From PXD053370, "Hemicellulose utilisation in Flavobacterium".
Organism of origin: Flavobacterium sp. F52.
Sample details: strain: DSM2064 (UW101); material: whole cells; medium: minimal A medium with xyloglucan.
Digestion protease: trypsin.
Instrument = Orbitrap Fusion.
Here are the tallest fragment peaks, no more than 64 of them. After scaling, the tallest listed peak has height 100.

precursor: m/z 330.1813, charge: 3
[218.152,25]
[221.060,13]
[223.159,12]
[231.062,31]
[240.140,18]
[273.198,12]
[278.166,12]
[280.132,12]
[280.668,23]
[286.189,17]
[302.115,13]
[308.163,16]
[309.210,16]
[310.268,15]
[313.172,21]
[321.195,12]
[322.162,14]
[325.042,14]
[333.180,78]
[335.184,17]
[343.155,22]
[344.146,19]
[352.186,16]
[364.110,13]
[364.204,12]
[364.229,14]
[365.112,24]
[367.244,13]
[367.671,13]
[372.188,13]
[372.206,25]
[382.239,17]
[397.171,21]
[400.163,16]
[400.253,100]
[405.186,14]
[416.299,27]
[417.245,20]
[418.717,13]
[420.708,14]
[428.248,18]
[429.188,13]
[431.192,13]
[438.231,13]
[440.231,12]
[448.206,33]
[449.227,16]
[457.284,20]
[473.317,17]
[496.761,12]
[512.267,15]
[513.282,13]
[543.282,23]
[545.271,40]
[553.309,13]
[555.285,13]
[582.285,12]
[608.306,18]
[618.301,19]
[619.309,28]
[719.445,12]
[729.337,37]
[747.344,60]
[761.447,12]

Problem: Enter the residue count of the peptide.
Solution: Residue count: 9.

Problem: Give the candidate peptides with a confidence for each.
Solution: IKEGIDDAK, probability 99%

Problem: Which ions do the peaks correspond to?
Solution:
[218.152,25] y2+
[221.060,13] ?
[223.159,12] ?
[231.062,31] ?
[240.140,18] ?
[273.198,12] ?
[278.166,12] ?
[280.132,12] ?
[280.668,23] ?
[286.189,17] ?
[302.115,13] ?
[308.163,16] ?
[309.210,16] ?
[310.268,15] ?
[313.172,21] ?
[321.195,12] ?
[322.162,14] ?
[325.042,14] ?
[333.180,78] y3+
[335.184,17] ?
[343.155,22] ?
[344.146,19] internal IDD
[352.186,16] ?
[364.110,13] ?
[364.204,12] ?
[364.229,14] ?
[365.112,24] ?
[367.244,13] ?
[367.671,13] ?
[372.188,13] ?
[372.206,25] ?
[382.239,17] ?
[397.171,21] ?
[400.163,16] ?
[400.253,100] ?
[405.186,14] ?
[416.299,27] ?
[417.245,20] ?
[418.717,13] ?
[420.708,14] ?
[428.248,18] b4+
[429.188,13] ?
[431.192,13] ?
[438.231,13] y8++
[440.231,12] ?
[448.206,33] y4+
[449.227,16] ?
[457.284,20] ?
[473.317,17] ?
[496.761,12] ?
[512.267,15] ?
[513.282,13] ?
[543.282,23] y5-H2O+
[545.271,40] ?
[553.309,13] ?
[555.285,13] ?
[582.285,12] ?
[608.306,18] ?
[618.301,19] y6+
[619.309,28] ?
[719.445,12] ?
[729.337,37] y7-H2O+
[747.344,60] y7+
[761.447,12] ?

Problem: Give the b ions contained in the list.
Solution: b4.

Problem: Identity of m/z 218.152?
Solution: The signal at m/z 218.152 is annotated y2+: the last 2 residues (AK), charge 1+.

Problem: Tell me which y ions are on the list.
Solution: y2, y3, y4, y6, y7 and y8.

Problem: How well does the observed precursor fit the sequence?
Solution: m/z calculated: 330.1818. Resulting error: -1.6 ppm.